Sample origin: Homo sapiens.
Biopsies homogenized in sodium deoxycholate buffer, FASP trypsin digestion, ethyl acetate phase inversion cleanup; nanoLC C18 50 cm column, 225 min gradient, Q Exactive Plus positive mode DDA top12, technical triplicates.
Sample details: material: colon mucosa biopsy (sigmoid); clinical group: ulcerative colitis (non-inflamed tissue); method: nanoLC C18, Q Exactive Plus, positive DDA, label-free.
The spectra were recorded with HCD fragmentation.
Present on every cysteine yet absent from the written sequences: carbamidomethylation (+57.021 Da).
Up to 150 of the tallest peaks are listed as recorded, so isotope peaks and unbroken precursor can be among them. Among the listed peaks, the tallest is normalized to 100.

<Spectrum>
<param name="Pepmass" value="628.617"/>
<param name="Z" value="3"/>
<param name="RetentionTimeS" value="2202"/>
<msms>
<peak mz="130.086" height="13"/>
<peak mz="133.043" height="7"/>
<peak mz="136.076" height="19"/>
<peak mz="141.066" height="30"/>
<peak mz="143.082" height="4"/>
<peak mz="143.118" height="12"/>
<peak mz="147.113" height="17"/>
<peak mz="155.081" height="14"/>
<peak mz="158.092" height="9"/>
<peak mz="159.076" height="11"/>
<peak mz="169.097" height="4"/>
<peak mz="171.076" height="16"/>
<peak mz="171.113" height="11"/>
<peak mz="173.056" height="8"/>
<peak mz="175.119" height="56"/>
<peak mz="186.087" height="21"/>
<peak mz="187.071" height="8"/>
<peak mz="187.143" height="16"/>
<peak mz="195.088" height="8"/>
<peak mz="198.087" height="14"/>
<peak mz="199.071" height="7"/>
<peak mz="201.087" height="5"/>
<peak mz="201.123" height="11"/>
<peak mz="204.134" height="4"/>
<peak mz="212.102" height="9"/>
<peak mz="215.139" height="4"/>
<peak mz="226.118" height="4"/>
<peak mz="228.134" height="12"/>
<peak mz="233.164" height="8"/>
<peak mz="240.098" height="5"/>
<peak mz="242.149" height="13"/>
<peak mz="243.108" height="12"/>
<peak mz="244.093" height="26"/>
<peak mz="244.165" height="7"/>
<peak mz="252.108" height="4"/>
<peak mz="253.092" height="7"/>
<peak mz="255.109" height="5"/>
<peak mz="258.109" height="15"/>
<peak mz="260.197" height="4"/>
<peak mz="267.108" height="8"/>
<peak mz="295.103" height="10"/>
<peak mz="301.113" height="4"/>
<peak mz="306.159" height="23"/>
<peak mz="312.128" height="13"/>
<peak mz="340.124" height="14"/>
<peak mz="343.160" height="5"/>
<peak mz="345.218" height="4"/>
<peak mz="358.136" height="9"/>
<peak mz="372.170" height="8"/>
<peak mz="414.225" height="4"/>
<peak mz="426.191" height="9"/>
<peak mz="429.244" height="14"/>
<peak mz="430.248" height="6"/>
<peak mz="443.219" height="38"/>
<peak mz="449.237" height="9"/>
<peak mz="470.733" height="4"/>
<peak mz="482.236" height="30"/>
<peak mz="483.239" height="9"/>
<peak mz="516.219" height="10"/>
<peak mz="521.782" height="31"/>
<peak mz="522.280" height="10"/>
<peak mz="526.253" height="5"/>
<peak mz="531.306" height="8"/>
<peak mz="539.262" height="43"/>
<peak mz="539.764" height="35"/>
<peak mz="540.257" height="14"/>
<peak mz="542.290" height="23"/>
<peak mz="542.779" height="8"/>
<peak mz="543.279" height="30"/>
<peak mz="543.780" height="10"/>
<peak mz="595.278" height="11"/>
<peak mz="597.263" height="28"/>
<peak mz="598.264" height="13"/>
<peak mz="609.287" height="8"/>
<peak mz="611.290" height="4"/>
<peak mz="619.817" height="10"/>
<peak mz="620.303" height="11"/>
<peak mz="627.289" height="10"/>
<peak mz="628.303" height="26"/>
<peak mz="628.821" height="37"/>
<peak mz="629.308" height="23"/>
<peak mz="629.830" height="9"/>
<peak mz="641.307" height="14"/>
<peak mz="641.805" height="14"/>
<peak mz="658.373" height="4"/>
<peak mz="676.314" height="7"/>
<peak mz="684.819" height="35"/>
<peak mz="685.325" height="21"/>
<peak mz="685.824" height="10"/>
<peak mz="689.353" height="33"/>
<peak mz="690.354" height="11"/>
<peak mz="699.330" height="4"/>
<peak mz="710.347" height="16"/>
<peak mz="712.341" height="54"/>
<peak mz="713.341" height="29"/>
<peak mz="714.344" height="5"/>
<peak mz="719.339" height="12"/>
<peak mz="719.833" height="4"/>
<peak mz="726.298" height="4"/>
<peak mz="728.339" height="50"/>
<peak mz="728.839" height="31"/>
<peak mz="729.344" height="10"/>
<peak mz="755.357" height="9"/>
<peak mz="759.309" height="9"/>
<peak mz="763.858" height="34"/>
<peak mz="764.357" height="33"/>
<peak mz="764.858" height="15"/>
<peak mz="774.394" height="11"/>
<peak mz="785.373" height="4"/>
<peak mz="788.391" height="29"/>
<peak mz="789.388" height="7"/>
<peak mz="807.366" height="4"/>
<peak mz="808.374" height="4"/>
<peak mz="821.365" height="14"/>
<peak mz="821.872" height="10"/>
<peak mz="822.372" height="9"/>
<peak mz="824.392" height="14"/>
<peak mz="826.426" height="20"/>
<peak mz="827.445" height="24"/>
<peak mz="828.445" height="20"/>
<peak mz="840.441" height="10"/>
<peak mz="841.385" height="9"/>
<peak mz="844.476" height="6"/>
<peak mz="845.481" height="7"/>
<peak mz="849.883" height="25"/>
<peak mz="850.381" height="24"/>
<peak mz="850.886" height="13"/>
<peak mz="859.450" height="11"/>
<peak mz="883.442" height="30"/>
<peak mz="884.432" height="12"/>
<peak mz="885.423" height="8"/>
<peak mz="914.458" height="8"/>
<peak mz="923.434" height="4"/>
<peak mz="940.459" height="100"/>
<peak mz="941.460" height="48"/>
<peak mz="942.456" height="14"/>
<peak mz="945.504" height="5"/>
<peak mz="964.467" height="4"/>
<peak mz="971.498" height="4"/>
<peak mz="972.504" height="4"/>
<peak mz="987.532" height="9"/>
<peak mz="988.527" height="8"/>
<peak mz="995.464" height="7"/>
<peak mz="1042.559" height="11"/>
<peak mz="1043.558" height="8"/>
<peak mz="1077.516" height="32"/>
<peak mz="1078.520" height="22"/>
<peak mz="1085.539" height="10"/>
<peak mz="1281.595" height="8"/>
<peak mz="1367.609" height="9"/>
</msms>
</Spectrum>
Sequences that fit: {"GGAGDASSGFHGGHFVHMR": "99%"}
Modifications: none
Calculated mass: 1882.8281 Da
Bond coverage: 14 of 18
From protein: Heterogeneous nuclear ribonucleoprotein H3 (HNRNPH3, P31942)
Species: Homo sapiens
Neutral mass: 1882.829 Da
Order taken from the database: G1-A3, G9-F10, G13-H14
Assigned peaks:
ion	m/z
internal AS-H2O	141.066
a3	158.092
internal AS	159.076
internal GD	173.056
y1	175.119
b3	186.087
internal DA	187.071
internal HG	195.088
b4	243.108
internal AGD	244.093
internal HGG	252.108
internal GAGD	301.113
y2	306.159
b5-H2O	340.124
b5	358.136
y3-NH3	426.191
y3	443.219
y8++	470.733
y9++	539.262
y9++ 13C	539.764
y4	542.290
y11++	641.307
y11++ 13C	641.805
y12-NH3++	676.314
y12++	684.819
y12++ 13C	685.325
y12++ 13C2	685.824
y5	689.353
y5 13C	690.354
y13-H2O++	719.339
y13++	728.339
y13++ 13C	728.839
y13++ 13C2	729.344
y14++	763.858
y14++ 13C	764.357
y14++ 13C2	764.858
y15++	821.365
y15++ 13C	821.872
y15++ 13C2	822.372
y16++	849.883
y16++ 13C	850.381
y16++ 13C2	850.886
y7	883.442
y8-NH3	923.434
y8	940.459
y8 13C	941.460
y8 13C2	942.456
y9	1077.516
y9 13C	1078.520
y11	1281.595